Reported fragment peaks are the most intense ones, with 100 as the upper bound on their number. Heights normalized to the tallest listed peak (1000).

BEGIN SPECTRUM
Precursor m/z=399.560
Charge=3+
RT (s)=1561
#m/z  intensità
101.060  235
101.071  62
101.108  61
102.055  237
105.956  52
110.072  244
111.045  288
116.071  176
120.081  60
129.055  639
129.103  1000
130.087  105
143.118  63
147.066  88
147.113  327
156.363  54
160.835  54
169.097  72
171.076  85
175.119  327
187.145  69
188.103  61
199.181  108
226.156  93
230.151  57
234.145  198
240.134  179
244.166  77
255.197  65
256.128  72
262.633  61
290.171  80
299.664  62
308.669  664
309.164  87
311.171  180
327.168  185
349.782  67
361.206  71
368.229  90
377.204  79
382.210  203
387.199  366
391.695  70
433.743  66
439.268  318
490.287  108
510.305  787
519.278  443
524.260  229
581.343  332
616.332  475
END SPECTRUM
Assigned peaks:
ion	m/z
y1 +K	147.11
y2 +E(me)	290.17
y3 +A	361.21
y5 +GT	519.28
y6 +P	616.33
y6 2+	308.67
b2 +KP	226.16
b4 +AA	368.23
b5 +A	439.27
b6 +A	510.31
b7 +A	581.34
y1-H2O	129.10
y1-NH3	130.09
y6-H2O 2+	299.66
a1	101.11
internal PAA	240.13
internal PGT	256.13
internal PAAA	311.17
internal APGT	327.17
internal PAAAA	382.21
Peptide: KPAAAAAPGTAE(me)K
P(correct): 90%
Could also be: none
Mods: methylation on E12
Explained intensity: 56%
Cleavages seen: 9 of 12
Source protein: Serpin H1 (SERPINH1, P50454)
Species: Homo sapiens
Observed mass: 1195.658 Da
Residues whose order the peaks leave open: K1-P2, G9-T10

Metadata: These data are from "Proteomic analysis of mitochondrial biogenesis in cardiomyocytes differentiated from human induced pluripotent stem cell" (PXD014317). The study's record names Homo sapiens and Mus musculus. Recorded for this sample: material: iPSC-derived cardiomyocytes; time: day 39 of differentiation; extract: mitochondria-enriched protein extract. Peptides were produced with trypsin as the protease. Spectrometer: Q Exactive.